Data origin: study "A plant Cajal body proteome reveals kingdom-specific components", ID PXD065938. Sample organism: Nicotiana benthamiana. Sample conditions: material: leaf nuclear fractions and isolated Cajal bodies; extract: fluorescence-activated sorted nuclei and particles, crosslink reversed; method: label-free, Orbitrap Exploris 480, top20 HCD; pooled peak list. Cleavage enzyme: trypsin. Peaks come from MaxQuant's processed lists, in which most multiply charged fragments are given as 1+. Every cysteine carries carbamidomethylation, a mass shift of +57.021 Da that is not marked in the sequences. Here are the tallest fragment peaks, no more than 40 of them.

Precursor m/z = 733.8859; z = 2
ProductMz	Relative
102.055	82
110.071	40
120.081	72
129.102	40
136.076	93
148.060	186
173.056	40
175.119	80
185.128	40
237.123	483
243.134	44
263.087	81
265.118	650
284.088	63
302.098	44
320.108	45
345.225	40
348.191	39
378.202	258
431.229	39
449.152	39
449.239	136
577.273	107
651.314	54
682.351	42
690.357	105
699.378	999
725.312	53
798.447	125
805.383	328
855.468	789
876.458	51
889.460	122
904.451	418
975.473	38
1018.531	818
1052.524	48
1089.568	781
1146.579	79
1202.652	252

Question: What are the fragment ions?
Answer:
175.12  y1+ +R
345.23  y3+ +LG
699.38  y6+ +PQE
798.45  y7+ +V
855.47  y8+ +G
1018.53  y9+ +Y
1089.57  y10+ +A
1202.65  y11+ +I
265.12  b2+ +TY
378.20  b3+ +I
449.24  b4+ +A
682.35  y6-NH3+
431.23  b4-H2O+
651.31  b6-H2O+
237.12  a2+
185.13  internal IA
243.13  internal EL
348.19  internal YIA
102.06  E immonium
136.08  Y immonium

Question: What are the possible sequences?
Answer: TYIAYGVPQELGR - 99%

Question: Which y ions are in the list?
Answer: y1, y3, y6, y7, y8, y9, y10 and y11.